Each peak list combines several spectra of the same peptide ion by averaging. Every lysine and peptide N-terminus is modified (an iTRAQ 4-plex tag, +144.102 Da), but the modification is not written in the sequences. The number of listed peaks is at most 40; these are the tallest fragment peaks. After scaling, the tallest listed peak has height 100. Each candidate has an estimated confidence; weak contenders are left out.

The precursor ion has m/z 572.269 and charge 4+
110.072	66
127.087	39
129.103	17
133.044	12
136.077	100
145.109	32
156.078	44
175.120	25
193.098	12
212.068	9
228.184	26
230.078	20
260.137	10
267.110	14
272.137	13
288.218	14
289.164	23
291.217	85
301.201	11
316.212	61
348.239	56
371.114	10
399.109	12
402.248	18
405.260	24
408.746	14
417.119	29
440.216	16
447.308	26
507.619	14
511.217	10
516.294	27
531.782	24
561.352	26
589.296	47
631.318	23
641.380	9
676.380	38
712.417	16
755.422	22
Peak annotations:
175.120 y1
289.164 y2
402.248 y3
516.294 y4
631.318 y5
260.137 b1
408.746 b5^2
531.782 b7^2
589.296 b8^2
272.137 y2-17
136.077 Y immonium
145.109 cleaved tag
Peptide: DGLKNMDDEEGYDNINR
Est. probability: 99%
Modified residues: only the fixed ones; Elemental formula: C88[13C]6H148N26[15N]2O36S; Cleavages seen: 9 of 16

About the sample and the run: This sample is of Plasmodium falciparum origin. MS/MS fragmentation: HCD.